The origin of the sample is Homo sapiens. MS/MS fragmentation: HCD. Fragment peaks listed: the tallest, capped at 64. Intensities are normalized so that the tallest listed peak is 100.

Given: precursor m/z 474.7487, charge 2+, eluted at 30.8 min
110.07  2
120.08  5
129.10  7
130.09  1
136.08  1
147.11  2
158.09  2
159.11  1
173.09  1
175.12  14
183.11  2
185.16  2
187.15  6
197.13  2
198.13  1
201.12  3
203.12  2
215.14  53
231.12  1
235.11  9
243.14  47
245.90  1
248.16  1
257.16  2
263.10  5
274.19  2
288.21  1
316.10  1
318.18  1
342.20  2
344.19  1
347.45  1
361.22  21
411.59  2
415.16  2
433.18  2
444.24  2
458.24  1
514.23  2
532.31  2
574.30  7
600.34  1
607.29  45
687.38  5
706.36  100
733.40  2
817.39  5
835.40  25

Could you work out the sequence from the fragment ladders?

Precursor (2+) at m/z 474.7487: neutral mass 947.483 Da.

Start at 19.018 (water plus a proton) and follow the y series from the C-terminus:
y1 175.12: +156.10 = R
y2 274.19: +99.07 = V
y3 361.22: +87.03 = S
y5 607.29: +246.07 = possibly D + M
y6 706.36: +99.07 = V
y7 835.40: +129.04 = E
From the last y ion up to MH+: 113.09 = L/I

b series | from N-terminus | start H+ (1.007):
b2 243.14: +242.13 = possibly E + L/I, or K + N
b3 342.20: +99.06 = V

Reading, N- to C-terminus: LEV{246.07}SVR (unresolved stretches are given as masses). Each L may be isoleucine.

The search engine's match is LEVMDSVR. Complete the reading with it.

MD accounts for the 246.07 gap (calc. 246.067).
Calculated mass 947.475 Da; observed 947.483 Da.

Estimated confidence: 99%
Ion assignments: y1 at 175.12, y2 at 274.19, y3 at 361.22, y5 at 607.29, y6 at 706.36, y7 at 835.40, b2 at 243.14, b3 at 342.20, y1-NH3 at 158.09, y2-NH3 at 257.16, y3-NH3 at 344.19, y4-H2O at 458.24, y7-H2O at 817.39, a2 at 215.14, VM-CO internal at 203.12, VM internal at 231.12, VMDS internal at 433.18